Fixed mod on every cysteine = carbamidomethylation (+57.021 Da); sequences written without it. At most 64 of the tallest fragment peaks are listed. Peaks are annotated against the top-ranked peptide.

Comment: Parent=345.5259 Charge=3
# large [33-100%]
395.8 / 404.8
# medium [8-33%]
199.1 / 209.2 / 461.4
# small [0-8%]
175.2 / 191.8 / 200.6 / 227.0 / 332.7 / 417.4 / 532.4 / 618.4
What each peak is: 175.2 [y1]; 417.4 [y3]; 404.8 [y6++]; 461.4 [y7++]; 618.4 [b5]; 395.8 [y6-H2O++]; 199.1 [a2]; 209.2 [b2-H2O or y3++]
Top hit: LIEFDNKR, probability 0.99
Modified residues: none; Molecular formula: C46H75N13O14; Calculated monoisotopic mass: 1033.5556 Da; Precursor mass error: +0.2 ppm; Cleavages seen: 4 of 7; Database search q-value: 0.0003; Precursor neutral mass: 1033.556 Da; Order not shown by the fragments: E3-D5, N6-K7

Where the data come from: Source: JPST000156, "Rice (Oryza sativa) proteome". The sample was taken from Oryza sativa. Experimental condition: material: undifferentiated cultured cells; extract: tryptic digest. Proteolysis was carried out with trypsin. Measurements were performed with LTQ Orbitrap as the instrument. Expect fragment mass errors of up to 0.5 m/z.